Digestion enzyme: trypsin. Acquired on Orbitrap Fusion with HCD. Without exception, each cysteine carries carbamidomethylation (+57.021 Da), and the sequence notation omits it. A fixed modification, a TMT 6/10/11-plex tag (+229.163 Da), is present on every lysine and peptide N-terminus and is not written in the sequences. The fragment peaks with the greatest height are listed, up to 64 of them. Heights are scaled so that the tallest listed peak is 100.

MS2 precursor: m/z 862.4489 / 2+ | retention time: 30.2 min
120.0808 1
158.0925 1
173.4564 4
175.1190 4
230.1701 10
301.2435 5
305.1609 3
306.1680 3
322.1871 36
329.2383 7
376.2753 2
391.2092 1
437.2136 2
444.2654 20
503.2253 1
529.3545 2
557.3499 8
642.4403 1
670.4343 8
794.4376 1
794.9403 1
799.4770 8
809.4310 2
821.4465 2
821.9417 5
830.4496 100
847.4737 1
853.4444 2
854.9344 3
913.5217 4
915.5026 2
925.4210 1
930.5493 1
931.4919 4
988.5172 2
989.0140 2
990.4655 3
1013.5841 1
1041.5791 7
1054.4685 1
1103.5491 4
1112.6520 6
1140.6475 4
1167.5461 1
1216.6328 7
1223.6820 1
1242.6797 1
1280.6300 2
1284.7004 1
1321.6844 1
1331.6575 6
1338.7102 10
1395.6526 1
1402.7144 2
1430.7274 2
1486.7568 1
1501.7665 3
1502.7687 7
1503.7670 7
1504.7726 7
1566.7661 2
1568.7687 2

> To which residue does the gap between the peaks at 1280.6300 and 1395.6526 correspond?
The spacing comes out at 115.0226. That corresponds to aspartate (D), residue mass 115.0269.

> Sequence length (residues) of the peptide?
12 residues.

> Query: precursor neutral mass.
From (m/z − 1.00728) × 2 we get 1722.883 Da.

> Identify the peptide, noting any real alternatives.
VDIIENQVM[Oxidation]DFR
How sure: 99%
Lower-ranked matches: n/a

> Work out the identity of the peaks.
120.0808 Imm-F; 158.0925 y1-NH3; 175.1190 y1; 230.1701 whole tag; 301.2435 a1; 305.1609 y2-NH3; 322.1871 y2; 329.2383 b1; 437.2136 y3; 444.2654 b2; 529.3545 a3; 557.3499 b3; 642.4403 a4; 670.4343 b4; 799.4770 b5; 830.4496 precursor-CH4SO^2+; 853.4444 precursor-H2O^2+; 913.5217 b6; 925.4210 y7; 990.4655 y8-CH4SO; 1013.5841 a7; 1041.5791 b7; 1054.4685 y8; 1103.5491 y9-CH4SO; 1112.6520 a8; 1140.6475 b8; 1167.5461 y9; 1216.6328 y10-CH4SO; 1223.6820 b9-CH4SO; 1280.6300 y10; 1331.6575 y11-CH4SO; 1338.7102 b10-CH4SO; 1395.6526 y11; 1402.7144 b10